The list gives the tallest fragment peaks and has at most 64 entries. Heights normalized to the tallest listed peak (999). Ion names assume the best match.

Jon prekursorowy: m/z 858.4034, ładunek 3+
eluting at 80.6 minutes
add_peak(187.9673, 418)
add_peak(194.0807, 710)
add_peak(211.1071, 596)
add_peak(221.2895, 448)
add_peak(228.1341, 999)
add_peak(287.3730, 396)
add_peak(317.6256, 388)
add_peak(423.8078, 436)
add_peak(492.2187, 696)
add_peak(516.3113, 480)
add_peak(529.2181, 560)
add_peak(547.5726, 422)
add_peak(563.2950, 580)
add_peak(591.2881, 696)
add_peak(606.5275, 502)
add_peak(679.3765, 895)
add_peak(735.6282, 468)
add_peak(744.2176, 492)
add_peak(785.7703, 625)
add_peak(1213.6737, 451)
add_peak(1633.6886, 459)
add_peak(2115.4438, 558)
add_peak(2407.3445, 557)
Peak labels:
b2-17	211.1071
b2	228.1341
internal-PQEH	492.2187
y4	516.3113
internal-PQEHV	591.2881
y5	679.3765
b15	1633.6886
Peptide: VQPQEHVIDQGDDGDNFYVIER
Certainty: 60%
Lower-ranked matches: none found
Precursor neutral mass: 2572.188 Da

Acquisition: The sample analysed here came from Sparus aurata. Recorded for this sample: material: skin mucus; treatment: hypoxia. Digest: trypsin. Spectrometer: Q Exactive.